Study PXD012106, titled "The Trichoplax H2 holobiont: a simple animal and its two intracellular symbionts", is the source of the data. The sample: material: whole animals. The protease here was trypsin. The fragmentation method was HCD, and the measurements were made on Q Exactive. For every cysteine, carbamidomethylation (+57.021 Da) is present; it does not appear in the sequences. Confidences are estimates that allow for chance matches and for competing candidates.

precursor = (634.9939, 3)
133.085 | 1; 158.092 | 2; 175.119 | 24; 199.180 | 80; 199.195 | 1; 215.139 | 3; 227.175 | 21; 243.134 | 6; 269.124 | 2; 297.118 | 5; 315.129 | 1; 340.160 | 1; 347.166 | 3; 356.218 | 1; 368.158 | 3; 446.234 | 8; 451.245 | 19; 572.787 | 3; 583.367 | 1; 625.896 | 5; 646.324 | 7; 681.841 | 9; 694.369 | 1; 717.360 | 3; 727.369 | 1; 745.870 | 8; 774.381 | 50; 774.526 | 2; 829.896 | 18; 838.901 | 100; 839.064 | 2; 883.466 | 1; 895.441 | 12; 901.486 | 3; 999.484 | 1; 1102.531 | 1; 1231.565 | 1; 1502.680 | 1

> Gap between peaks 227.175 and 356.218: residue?
The step is 129.043; glutamate (E) has residue mass 129.043 and matches it.

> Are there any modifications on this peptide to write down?
No, nothing to report.

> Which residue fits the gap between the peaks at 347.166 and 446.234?
The gap comes to 99.068. The residue that fits is valine (V), residue mass 99.068.

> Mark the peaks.
y1-NH3 = 158.092, y1 = 175.119, a2 = 199.180, IE-CO internal = 215.139, b2 = 227.175, IE internal = 243.134, EGGA internal = 315.129, y3 = 347.166, b3 = 356.218, y4 = 446.234, y8^2+ = 451.245, y10^2+ = 572.787, y11^2+ = 646.324, y12^2+ = 681.841, y13^2+ = 717.360, y14^2+ = 745.870, y15^2+ = 774.381, y16-H2O^2+ = 829.896, y16^2+ = 838.901, y8-H2O = 883.466, y17^2+ = 895.441, y8 = 901.486, y9-NH3 = 999.484

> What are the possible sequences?
IIEGGAAFQDGRLEVGDR
How sure: 99%

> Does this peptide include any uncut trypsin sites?
Total missed: 1 (after R12).

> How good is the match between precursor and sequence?
By calculation the m/z is 634.9938, which means an error of +0.2 ppm.